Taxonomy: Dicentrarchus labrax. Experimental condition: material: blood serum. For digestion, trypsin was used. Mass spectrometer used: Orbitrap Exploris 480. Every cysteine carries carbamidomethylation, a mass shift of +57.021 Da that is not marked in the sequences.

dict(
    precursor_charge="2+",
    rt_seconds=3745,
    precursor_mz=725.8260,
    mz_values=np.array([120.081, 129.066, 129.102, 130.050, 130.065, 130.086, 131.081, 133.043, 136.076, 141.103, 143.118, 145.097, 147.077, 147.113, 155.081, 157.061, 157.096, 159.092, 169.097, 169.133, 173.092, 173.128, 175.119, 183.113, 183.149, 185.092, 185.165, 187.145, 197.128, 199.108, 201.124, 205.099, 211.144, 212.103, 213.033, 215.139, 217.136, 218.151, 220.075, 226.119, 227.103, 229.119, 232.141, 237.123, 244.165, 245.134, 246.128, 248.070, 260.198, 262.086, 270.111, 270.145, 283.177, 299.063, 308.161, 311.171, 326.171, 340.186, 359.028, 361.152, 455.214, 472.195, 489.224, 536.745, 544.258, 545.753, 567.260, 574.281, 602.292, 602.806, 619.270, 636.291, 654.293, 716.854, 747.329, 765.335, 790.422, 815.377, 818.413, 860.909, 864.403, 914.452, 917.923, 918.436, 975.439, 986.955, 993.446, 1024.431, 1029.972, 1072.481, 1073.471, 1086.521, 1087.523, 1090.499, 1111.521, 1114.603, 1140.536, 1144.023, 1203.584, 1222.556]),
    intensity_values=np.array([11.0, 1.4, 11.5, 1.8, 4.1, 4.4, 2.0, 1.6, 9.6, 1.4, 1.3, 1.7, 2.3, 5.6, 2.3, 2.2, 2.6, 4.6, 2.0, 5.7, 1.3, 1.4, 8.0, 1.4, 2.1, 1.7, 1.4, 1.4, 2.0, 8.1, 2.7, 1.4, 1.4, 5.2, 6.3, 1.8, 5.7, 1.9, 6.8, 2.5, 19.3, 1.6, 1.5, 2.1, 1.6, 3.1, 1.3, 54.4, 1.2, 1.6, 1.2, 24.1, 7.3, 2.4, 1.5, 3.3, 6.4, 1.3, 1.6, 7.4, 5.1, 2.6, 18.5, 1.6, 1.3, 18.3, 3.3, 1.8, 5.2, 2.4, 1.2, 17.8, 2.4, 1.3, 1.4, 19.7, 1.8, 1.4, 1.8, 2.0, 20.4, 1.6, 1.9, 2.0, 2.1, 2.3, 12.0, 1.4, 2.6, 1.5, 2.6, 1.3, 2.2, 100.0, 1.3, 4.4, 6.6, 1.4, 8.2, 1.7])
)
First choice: SCLPEVEFPCGR (99%)
Modified residues: only the fixed ones
Chemical formula: C61H95N17O20S2
Precursor error: -0.4 ppm
Share of listed intensity explained: 65%
Bond coverage: 9 of 11
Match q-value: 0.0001
From protein: Protein Z, vitamin K-dependent plasma glycoprotein b (A0A8C4HB33)
Species: Dicentrarchus labrax
Order taken from the database: S1-C2, P9-C10
Annotation: immonium F 120.081; immonium C(cam) 133.043; y(1) 175.119; LP-CO internal 183.149; PE-CO internal 199.108; EV-CO internal 201.124; LP internal 211.144; a(2) 220.075; PE internal 227.103; EV internal 229.119; y(2) 232.141; b(2) 248.070; PEV-H2O internal 308.161; PEV internal 326.171; LPE internal 340.186; b(3) 361.152; PEVE internal 455.214; y(4)-NH3 472.195; y(4) 489.224; y(9)-H2O^2 536.745; y(9)^2 545.753; y(10)^2 602.292; y(5)-NH3 619.270; y(5) 636.291; y(6)-H2O 747.329; y(6) 765.335; y(7) 864.403; y(8)-H2O 975.439; y(8) 993.446; y(9)-H2O 1072.481; y(9)-NH3 1073.471; y(9) 1090.499; y(10) 1203.584